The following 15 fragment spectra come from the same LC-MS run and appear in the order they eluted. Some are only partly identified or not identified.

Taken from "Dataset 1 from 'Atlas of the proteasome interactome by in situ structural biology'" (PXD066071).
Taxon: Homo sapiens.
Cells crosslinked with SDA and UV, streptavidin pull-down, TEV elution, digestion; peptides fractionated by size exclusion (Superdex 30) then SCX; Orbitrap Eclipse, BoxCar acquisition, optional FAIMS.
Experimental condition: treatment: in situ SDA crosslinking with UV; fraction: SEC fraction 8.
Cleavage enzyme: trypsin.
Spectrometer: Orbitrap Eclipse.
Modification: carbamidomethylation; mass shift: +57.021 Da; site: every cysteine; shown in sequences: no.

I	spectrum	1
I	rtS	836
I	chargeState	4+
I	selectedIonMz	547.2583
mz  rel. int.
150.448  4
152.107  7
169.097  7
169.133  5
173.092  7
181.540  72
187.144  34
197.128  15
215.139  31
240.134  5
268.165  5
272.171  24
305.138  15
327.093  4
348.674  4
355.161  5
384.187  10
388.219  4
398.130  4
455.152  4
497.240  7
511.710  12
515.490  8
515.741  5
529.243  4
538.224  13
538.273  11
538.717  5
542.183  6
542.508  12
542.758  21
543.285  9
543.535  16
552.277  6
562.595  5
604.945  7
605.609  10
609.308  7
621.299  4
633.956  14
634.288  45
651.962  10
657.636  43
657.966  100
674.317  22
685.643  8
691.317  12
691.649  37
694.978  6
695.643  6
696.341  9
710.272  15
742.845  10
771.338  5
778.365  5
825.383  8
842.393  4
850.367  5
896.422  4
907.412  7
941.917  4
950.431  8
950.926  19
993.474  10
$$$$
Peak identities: y2 272.171, y4 538.273, y5 609.308, y6 696.341, y6++ 348.674, y7 825.383, y8 896.422, y9 993.474, y9++ 497.240, y12++ 674.317, y13++ 742.845, y14++ 778.365, y16++ 907.412, y17++ 950.926, y17+++ 634.288, y18+++ 657.966, y19+++ 691.649, b2 215.139, y3-NH3 384.187, y17-H2O++ 941.917, b2-H2O 197.128, b3-H2O 268.165, a2 187.144, parent-H2O++++ 542.758, internal-PA 169.097, internal-TA 173.092, internal-PQE 355.161
Peptide call: LTASEQ(deam)AHPQEPAESAHEPR
Confidence: 85%
Order not shown by the fragments: E5-Q6, P9-E11, H17-E18, P19-R20

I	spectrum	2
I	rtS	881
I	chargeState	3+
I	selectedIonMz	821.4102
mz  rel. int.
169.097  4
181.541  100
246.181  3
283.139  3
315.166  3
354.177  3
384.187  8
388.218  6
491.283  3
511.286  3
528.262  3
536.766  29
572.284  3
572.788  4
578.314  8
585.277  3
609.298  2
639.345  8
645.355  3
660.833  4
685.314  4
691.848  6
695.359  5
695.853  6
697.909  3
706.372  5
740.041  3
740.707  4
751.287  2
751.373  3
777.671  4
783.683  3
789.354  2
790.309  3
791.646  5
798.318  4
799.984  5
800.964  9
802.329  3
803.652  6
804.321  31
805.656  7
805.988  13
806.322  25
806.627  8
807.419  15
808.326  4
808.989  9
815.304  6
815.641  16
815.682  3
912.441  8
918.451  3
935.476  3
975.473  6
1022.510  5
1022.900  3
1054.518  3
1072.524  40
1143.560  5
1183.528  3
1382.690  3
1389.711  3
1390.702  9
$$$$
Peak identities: y4 388.218, y6 645.355, y9 918.451, y10 975.473, y11 1072.524, y11++ 536.766, y12 1143.560, y12++ 572.284, y15 1382.690, y15++ 691.848, y19++ 912.441, b3 315.166, b5 511.286, b6 639.345, b14 1390.702, b14++ 695.853, y11-H2O 1054.518, internal-APGG 283.139, internal-QSPA 384.187, y12++ M+1 572.788
Peptide call: DKAPVQPQ(deam)QSPAAAPGGTDEKPSGK
Confidence: 45%
Could also be: DKAPVQPQQ(deam)SPAAAPGGTDEKPSGK (40%)
These differ only in where the modification sits.

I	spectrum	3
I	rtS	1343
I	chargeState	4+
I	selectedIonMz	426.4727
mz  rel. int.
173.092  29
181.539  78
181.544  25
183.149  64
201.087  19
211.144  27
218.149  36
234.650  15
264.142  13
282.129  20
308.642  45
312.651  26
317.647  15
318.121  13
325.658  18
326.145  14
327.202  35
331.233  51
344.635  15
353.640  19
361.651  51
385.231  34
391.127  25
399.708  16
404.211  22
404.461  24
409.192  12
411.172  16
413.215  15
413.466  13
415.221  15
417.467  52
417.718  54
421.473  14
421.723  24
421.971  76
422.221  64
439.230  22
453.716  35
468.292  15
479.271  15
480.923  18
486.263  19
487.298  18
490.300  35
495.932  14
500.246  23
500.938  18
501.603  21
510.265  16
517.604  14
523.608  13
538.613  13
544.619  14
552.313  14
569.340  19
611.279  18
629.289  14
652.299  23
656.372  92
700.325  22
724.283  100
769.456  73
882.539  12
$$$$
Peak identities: y2 218.149, y3 331.233, y4 468.292, y4++ 234.650, y5 569.340, y6 656.372, y7 769.456, y7++ 385.231, y8 882.539, y9++ 490.300, y9+++ 327.202, y13+++ 501.603, y14+++ 544.619, b2 201.087, b6 724.283, b7++ 411.172, y5-NH3 552.313, b6-H2O++ 353.640, a2 173.092, parent-H2O++++ 421.971, internal-PI-CO 183.149, internal-PI 211.144, internal-STH 326.145, internal-ISTH 439.230, parent-H2O++++ M+1 422.221
Peptide call: AELRDDPIISTHLAK plus an aluminium ion in place of three protons (+23.958 Da), site not determined
Confidence: 90%

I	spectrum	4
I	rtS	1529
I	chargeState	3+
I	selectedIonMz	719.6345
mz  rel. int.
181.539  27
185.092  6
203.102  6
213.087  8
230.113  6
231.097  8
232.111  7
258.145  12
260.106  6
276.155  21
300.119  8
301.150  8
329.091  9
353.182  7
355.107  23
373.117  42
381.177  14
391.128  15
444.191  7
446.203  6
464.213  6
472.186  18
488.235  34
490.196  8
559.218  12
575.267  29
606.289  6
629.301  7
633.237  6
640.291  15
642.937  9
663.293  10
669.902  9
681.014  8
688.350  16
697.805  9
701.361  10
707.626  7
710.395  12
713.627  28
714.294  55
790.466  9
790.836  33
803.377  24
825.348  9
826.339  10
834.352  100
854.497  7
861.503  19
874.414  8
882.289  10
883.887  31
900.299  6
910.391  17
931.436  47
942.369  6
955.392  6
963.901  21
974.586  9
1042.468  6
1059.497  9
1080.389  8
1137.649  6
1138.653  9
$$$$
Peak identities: y2 276.155, y4 488.235, y5 575.267, y6 688.350, y7 803.377, y8 874.414, y9 931.436, y10 1059.497, y12++ 629.301, y13++ 697.805, y15++ 790.836, y16++ 834.352, y17++ 883.887, y18++ 963.901, y18+++ 642.937, b2 231.097, b3 391.128, b4 490.196, b8 900.299, y2-H2O 258.145, y10-NH3 1042.468, y16-H2O++ 825.348, y18-NH3++ 955.392, b2-H2O 213.087, b3-H2O 373.117, b4-H2O 472.186, b5-H2O 559.218, b8-H2O 882.289, b10-H2O 1080.389, a2 203.102, parent-H2O+++ 713.627, internal-SP 185.092, internal-TQ 230.113, internal-CV-CO 232.111, internal-CV 260.106, internal-SPD 300.119
Peptide call: ETCVSGEDPTQGADLSPDEK and a sodium ion in place of a proton (+21.982 Da), position not fixed by the fragments
Confidence: 90%

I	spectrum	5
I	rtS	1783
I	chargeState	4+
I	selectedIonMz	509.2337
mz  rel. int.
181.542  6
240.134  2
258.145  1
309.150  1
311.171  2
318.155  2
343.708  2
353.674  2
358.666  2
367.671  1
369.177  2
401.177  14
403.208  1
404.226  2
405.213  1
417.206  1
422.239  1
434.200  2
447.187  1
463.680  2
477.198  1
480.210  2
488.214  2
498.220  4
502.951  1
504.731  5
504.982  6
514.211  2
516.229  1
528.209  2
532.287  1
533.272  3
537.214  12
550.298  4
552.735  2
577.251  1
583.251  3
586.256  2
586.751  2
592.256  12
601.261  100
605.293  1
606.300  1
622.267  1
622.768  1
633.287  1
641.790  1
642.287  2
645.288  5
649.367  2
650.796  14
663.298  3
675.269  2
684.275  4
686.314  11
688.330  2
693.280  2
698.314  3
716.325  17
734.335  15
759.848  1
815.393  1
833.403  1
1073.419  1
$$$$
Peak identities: y3 422.239, y4 550.298, y5 649.367, y9++ 552.735, y10++ 601.261, y11++ 650.796, y12++ 686.314, y13++ 759.848, b2 258.145, b4 516.229, b5 663.298, b6 734.335, b6++ 367.671, b7 833.403, b7++ 417.206, b12++ 693.280, y3-H2O 404.226, y3-NH3 405.213, y4-H2O 532.287, y4-NH3 533.272, y10-H2O++ 592.256, y11-H2O++ 641.790, y11-NH3++ 642.287, b2-H2O 240.134, b3-H2O 369.177, b4-H2O 498.220, b5-H2O 645.288, b6-H2O 716.325, b6-H2O++ 358.666, b7-H2O 815.393, b12-H2O++ 684.275, parent-H2O++++ 504.731, parent-NH3++++ 504.982, internal-EEFA 477.198
Peptide call: EKEEFAVPENSSVQQFK + a calcium ion in place of two protons (+37.947 Da) (site open)
Confidence: 90%

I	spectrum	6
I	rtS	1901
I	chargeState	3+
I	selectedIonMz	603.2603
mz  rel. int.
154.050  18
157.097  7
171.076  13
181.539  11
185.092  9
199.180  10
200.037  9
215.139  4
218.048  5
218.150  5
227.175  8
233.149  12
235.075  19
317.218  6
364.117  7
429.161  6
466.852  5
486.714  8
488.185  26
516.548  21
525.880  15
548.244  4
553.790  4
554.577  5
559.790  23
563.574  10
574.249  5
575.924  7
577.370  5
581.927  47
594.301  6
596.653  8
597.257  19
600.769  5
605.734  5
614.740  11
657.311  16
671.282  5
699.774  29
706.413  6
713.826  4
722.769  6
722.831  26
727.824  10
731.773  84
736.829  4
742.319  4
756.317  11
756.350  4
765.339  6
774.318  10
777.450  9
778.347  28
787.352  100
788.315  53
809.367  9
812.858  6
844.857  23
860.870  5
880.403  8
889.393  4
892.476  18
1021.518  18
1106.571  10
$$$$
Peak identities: y2 233.149, y8++ 486.714, y10++ 600.769, y11++ 657.311, y12++ 722.831, y13++ 787.352, y14++ 860.870, y14+++ 574.249, b2 235.075, b3 364.117, b12++ 731.773, b13++ 788.315, b14++ 844.857, y2-H2O 215.139, y12-H2O++ 713.826, y13-H2O++ 778.347, b2-CH4SO 171.076, b12-H2O++ 722.769, parent-CH4SO+++ 581.927, parent-H2O+++ 597.257, internal-IL-CO 199.180, internal-IL 227.175
Peptide call: SM(ox)EMLVEHQAHDILT with a calcium ion in place of two protons (+37.947 Da); the site is not settled
Confidence: 90%

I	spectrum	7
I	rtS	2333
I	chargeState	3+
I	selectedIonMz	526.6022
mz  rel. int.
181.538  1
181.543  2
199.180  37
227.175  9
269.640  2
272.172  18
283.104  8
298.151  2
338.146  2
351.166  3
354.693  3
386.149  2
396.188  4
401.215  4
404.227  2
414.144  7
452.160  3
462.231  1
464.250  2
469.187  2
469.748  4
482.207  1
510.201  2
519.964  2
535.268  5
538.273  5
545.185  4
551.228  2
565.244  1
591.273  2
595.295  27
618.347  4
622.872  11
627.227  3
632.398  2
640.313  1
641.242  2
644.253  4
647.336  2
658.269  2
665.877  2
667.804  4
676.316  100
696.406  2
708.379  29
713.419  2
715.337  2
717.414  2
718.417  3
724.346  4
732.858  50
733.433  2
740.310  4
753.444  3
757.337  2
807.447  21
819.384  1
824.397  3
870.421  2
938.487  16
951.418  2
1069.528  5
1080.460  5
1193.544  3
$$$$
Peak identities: y2 272.172, y3 401.215, y4 538.273, y4++ 269.640, y5 595.295, y5++ 298.151, y6 708.379, y6++ 354.693, y7 807.447, y7++ 404.227, y8 938.487, y8++ 469.748, y9 1069.528, y9++ 535.268, y12++ 676.316, y13++ 732.858, b2 227.175, b6 640.313, b8 870.421, y12-NH3++ 667.804, y13-NH3++ 724.346, a2 199.180, internal-N(-nh3)AN 283.104, internal-IN(-nh3)AN 396.188, internal-N(-nh3)ANM 414.144
Peptide call: LIN(-nh3)ANMMVLGHEPR
Confidence: 35%
Could also be: LINAN(-nh3)MMVLGHEPR (35%)
These differ only in where the modification sits.

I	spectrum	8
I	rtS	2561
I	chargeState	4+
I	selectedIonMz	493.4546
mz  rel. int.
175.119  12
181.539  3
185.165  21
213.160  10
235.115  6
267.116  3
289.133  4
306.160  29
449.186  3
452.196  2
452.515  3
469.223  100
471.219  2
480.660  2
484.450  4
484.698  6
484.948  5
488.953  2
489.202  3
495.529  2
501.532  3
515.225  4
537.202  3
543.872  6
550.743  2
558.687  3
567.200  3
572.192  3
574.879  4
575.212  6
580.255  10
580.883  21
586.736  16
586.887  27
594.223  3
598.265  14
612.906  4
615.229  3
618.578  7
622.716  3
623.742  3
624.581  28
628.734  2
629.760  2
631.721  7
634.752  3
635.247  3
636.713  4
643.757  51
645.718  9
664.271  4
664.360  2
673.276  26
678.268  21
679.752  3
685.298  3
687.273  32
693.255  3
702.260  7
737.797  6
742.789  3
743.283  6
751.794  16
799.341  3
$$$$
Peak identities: y1 175.119, y2 306.160, y3 469.223, y3++ 235.115, y4 598.265, y5 685.298, y6 799.341, b2 213.160, y2-NH3 289.133, y3-NH3 452.196, y4-H2O 580.255, a2 185.165, parent-H2O++++ 488.953, parent-NH3++++ 489.202
Peptide call: VLESTMVCVDNSEYMR and a calcium ion in place of two protons (+37.947 Da), position not fixed by the fragments
Confidence: 40%

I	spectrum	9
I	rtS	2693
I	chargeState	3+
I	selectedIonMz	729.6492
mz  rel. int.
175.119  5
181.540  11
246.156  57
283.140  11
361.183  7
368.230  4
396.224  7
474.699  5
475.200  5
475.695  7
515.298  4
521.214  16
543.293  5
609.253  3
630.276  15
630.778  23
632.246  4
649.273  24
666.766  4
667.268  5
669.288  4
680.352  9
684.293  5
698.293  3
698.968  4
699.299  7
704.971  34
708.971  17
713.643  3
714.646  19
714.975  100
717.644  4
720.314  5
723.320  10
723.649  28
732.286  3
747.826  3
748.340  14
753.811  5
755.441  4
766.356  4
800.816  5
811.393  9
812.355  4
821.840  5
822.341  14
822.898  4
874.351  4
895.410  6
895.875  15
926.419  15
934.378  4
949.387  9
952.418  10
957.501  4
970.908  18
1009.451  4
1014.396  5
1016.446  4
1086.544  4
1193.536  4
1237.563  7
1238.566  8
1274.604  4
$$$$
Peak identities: y1 175.119, y2 246.156, y3 361.183, y4 521.214, y5 649.273, y6 748.340, y7 895.410, y11 1237.563, b3 283.140, b4 396.224, b5 543.293, b6 680.352, b7 811.393, b8++ 475.695, y5-NH3 632.246, a4 368.230, a5 515.298, parent-H2O+++ 723.649, y11 M+1 1238.566
Peptide call: GPQLFHMDPSGTFVQCDAR plus an aluminium ion in place of three protons (+23.958 Da), site not determined
Confidence: 90%

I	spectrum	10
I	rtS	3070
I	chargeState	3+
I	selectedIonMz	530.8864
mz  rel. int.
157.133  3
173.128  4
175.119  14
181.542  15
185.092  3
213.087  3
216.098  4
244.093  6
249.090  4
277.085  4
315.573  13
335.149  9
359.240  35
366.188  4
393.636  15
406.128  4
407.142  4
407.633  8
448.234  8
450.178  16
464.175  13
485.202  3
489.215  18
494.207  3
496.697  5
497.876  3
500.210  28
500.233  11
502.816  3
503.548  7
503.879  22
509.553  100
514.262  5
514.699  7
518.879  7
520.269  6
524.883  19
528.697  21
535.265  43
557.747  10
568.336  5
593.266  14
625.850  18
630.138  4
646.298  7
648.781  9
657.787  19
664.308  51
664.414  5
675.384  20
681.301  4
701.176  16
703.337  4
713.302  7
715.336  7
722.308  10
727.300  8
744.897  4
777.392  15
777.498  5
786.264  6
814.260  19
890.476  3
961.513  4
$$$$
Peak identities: y1 175.119, y2 335.149, y3 448.234, y4 535.265, y5 664.308, y6 777.392, y7 890.476, y8 961.513, y9++ 557.747, y10++ 593.266, y11++ 657.787, y12++ 722.308, b2 277.085, b3 406.128, b5 630.138, b6 701.176, b7 814.260, y5-H2O 646.298, y11-H2O++ 648.781, y12-H2O++ 713.302, b2-CH4SO 213.087, a2 249.090, a7 786.264, parent-CH4SO+++ 509.553, parent-H2O+++ 524.883
Peptide call: M(ox)EEADALIESLCR with a calcium ion in place of two protons (+37.947 Da); the site is not settled
Confidence: 90%

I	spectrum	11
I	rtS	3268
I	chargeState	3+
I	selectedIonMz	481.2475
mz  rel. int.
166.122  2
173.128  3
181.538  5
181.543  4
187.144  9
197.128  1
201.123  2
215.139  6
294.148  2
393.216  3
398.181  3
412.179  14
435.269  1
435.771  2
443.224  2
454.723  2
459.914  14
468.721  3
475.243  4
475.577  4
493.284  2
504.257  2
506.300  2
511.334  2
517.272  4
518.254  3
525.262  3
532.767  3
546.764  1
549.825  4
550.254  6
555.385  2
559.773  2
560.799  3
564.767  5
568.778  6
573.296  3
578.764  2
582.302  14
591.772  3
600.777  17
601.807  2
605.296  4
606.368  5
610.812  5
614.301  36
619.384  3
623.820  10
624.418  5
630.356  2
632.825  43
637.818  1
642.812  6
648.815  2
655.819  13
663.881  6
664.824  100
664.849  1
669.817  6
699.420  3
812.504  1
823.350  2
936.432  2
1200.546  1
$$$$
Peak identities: y2 294.148, y3 393.216, y4 506.300, y5 619.384, y7++ 443.224, y9++ 564.767, y10++ 614.301, y11++ 664.824, b2 215.139, b7 823.350, b8 936.432, y5-CH4SO 555.385, y9-CH4SO++ 532.767, y10-CH4SO++ 582.302, y10-H2O++ 605.296, y11-CH4SO++ 632.825, y11-H2O++ 655.819, b2-H2O 197.128, a2 187.144, parent-CH4SO+++ 459.914, parent-H2O+++ 475.243, internal-TV-CO 173.128, internal-TV 201.123, parent-H2O+++ M+1 475.577
Peptide call: ITVNEVELLVM(ox)K + a calcium ion in place of two protons (+37.947 Da) (site open)
Confidence: 90%

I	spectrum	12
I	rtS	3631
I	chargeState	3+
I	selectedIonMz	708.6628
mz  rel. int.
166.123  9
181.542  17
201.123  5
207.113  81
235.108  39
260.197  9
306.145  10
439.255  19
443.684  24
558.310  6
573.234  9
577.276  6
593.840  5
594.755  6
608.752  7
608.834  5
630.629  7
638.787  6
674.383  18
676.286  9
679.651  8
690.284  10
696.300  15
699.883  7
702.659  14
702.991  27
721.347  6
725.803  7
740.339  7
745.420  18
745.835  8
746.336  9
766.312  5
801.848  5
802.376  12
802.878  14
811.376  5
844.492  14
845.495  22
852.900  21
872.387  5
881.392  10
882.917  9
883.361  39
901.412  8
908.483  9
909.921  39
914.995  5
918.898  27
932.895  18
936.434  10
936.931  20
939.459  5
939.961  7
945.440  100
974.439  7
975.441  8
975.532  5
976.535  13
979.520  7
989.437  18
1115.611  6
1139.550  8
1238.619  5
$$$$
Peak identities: y2 260.197, y7 674.383, y8 745.420, y9 908.483, y10 979.520, y11 1139.550, y12 1238.619, y13++ 696.300, y14++ 745.835, y15++ 802.376, y16++ 852.900, y17++ 909.921, y18++ 945.440, y18+++ 630.629, y19+++ 679.651, b2 235.108, b3 306.145, y17-NH3++ 901.412, y18-H2O++ 936.434, y18-NH3++ 936.931, a2 207.113, parent-H2O+++ 702.659, parent-NH3+++ 702.991, y14++ M+1 746.336, y15++ M+1 802.878
Peptide call: SFANTLVDVCAYAGSGNVLK with a calcium ion in place of two protons (+37.947 Da); the site is not settled
Confidence: 90%

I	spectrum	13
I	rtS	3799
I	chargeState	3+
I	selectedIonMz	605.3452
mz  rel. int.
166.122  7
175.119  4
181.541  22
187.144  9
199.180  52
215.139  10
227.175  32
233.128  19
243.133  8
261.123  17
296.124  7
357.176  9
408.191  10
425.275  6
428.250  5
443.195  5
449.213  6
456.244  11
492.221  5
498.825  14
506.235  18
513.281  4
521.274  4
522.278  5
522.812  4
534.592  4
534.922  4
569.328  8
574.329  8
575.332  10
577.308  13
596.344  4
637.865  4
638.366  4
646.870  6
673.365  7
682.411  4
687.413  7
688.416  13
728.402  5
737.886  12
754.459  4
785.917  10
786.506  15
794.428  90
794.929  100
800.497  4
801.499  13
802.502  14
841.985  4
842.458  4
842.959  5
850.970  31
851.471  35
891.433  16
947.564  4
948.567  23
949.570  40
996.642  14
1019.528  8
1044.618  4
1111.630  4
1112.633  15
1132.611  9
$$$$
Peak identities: y2 296.124, y7 891.433, y8 1019.528, y9 1132.611, y11++ 673.365, y12++ 737.886, y13++ 794.428, y14++ 850.970, b2 227.175, b6 682.411, y13-NH3++ 785.917, y14-NH3++ 842.458, a2 199.180, internal-LEN 357.176, internal-LENV 456.244, y13++ M+1 794.929, y14-NH3++ M+1 842.959, y14++ M+1 851.471
Peptide call: ILLENVLKPLHFTYN
Confidence: 99%
Order not shown by the fragments: N5-V6, P9-T13, Y14-N15

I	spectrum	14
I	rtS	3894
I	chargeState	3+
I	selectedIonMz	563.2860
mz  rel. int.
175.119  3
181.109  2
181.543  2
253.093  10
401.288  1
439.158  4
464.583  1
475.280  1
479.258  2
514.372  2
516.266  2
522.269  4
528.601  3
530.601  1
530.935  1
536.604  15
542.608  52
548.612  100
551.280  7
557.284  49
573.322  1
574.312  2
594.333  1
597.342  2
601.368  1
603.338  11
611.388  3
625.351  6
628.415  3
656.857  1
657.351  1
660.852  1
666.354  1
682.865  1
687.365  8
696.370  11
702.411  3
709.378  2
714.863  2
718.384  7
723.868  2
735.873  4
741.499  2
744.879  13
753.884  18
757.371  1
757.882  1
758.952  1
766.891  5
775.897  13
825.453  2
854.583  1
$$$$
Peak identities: no assignments
Peptide call: none found

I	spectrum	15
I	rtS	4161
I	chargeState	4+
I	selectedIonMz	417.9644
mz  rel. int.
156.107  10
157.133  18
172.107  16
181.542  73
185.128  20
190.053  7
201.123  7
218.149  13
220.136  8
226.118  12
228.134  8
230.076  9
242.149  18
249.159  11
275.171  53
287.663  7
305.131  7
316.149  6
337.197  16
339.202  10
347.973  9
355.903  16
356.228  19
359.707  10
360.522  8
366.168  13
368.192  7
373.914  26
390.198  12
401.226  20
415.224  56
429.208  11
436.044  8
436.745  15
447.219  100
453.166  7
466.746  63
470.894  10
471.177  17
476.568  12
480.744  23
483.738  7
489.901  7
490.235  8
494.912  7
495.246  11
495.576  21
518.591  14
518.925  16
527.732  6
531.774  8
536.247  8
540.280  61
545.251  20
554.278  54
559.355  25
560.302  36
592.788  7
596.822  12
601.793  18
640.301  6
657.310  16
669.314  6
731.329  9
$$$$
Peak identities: no assignments
Peptide call: no peptide assigned